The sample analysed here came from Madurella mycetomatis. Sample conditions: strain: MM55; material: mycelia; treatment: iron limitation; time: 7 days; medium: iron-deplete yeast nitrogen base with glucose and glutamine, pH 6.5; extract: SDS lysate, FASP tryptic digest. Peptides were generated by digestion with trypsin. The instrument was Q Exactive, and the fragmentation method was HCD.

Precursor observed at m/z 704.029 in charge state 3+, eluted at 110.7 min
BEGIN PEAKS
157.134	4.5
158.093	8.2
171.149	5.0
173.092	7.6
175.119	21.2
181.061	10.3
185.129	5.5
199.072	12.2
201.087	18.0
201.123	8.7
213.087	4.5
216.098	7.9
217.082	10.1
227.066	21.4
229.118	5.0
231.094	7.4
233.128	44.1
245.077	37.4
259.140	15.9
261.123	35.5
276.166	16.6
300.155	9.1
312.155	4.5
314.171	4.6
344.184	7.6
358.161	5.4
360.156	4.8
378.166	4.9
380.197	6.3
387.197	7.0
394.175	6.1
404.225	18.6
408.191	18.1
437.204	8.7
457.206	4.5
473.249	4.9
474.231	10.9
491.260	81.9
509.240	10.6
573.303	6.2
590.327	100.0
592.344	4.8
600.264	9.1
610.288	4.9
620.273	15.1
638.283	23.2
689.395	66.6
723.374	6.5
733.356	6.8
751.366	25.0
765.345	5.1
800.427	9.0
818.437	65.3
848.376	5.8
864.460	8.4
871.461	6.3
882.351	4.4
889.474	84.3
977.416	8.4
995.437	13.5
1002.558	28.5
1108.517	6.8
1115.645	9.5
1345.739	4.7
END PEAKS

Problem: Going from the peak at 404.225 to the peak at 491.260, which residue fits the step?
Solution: The step is 87.035; serine (S) has residue mass 87.032 and matches it.

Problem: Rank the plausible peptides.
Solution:
1. EDLPYFTELLAEVVSQTR 0.99

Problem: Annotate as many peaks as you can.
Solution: 157.134 -> LA-CO internal; 158.093 -> y1-NH3; 173.092 -> AE-CO internal; 175.119 -> y1; 185.129 -> LA internal; 201.087 -> AE internal; 201.123 -> DL-CO internal; 216.098 -> SQ internal; 217.082 -> a2; 227.066 -> b2-H2O; 229.118 -> DL internal; 233.128 -> PY-CO internal; 245.077 -> b2; 259.140 -> y2-NH3; 261.123 -> PY internal; 276.166 -> y2; 300.155 -> AEV internal; 314.171 -> LAE internal; 344.184 -> TEL internal; 358.161 -> b3; 360.156 -> FTE-H2O internal; 378.166 -> FTE internal; 387.197 -> y3-NH3; 404.225 -> y3; 408.191 -> PYF internal; 437.204 -> b4-H2O; 473.249 -> y4-H2O; 474.231 -> y4-NH3; 491.260 -> y4; 509.240 -> PYFT internal; 573.303 -> y5-NH3; 590.327 -> y5; 600.264 -> b5-H2O; 638.283 -> PYFTE internal; 689.395 -> y6; 751.366 -> PYFTEL internal; 765.345 -> b6; 800.427 -> y7-H2O; 818.437 -> y7; 848.376 -> b7-H2O; 871.461 -> y8-H2O; 889.474 -> y8; 995.437 -> b8; 1002.558 -> y9; 1108.517 -> b9; 1115.645 -> y10; 1345.739 -> y12

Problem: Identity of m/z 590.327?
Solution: Ion y5 is the peak at m/z 590.327: the last 5 residues (VSQTR), charge 1+.

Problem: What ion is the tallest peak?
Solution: m/z 590.327 is y5: the last 5 residues (VSQTR), charge 1+.